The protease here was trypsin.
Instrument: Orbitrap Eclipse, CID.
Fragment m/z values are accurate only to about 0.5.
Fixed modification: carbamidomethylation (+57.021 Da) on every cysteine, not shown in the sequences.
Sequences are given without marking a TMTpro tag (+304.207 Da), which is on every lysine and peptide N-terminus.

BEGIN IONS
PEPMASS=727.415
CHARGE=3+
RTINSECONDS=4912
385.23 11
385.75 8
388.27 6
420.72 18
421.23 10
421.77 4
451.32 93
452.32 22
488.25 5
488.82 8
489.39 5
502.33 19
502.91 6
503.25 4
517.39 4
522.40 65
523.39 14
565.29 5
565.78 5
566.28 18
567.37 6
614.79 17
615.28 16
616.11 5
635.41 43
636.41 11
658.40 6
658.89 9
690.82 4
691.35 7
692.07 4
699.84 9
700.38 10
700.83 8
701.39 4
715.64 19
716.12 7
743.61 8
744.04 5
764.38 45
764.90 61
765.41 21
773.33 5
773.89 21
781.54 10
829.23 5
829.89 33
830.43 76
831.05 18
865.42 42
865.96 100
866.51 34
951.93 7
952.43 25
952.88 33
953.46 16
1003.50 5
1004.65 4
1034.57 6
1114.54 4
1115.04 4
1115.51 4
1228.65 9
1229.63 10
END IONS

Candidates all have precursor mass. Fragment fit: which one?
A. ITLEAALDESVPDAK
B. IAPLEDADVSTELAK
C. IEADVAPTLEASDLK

B
Match counts for b and y ions: 3 for A, 9 for B and 2 for C.

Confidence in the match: 0.99
Ions assigned:
* 451.32 = y1
* 452.32 = y1 isotope
* 522.40 = y2
* 523.39 = y2 isotope
* 565.29 = b8++
* 614.79 = b9++
* 635.41 = y3
* 636.41 = y3 isotope
* 658.40 = b10++
* 699.84 = b11-H2O++
* 764.38 = y4
* 773.89 = b12++
* 830.43 = b13++
* 865.96 = b14++
* 952.88 = y6
* 1034.57 = y7-NH3
* 1228.65 = b9